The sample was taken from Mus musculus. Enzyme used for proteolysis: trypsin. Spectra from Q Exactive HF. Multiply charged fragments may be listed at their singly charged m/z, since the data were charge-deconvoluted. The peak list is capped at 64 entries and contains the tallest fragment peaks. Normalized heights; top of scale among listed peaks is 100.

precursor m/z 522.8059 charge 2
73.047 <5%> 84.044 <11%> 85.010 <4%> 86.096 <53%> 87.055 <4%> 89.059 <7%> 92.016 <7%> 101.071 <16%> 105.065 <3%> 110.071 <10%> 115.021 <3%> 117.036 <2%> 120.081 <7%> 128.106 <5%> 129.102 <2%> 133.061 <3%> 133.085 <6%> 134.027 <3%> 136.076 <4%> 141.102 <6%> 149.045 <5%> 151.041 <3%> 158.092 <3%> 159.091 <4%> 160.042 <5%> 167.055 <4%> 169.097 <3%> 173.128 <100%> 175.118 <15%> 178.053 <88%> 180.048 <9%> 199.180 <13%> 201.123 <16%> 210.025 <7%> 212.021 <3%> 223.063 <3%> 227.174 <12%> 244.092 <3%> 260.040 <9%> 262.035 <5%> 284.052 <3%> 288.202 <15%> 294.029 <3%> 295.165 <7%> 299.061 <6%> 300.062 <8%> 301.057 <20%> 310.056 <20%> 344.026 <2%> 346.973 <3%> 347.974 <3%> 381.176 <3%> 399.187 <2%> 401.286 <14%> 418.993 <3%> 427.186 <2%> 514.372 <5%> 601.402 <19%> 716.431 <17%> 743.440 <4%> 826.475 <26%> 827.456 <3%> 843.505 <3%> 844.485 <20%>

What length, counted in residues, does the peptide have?
Its length is 9 residues.

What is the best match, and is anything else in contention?
SIQDSLLIR [0.99]

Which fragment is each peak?
a2: 173.13
imm(L/I): 86.10
y7-H2O: 826.48
y7: 844.49
y5: 601.40
y6: 716.43
imm(Q): 101.07
b2: 201.12
y2: 288.20
y1: 175.12
y3: 401.29
int LL-CO: 199.18
int LL: 227.17
imm(Q-NH3): 84.04
y4: 514.37
y7-NH3: 827.46
int QD: 244.09
y1-NH3: 158.09
b4-NH3: 427.19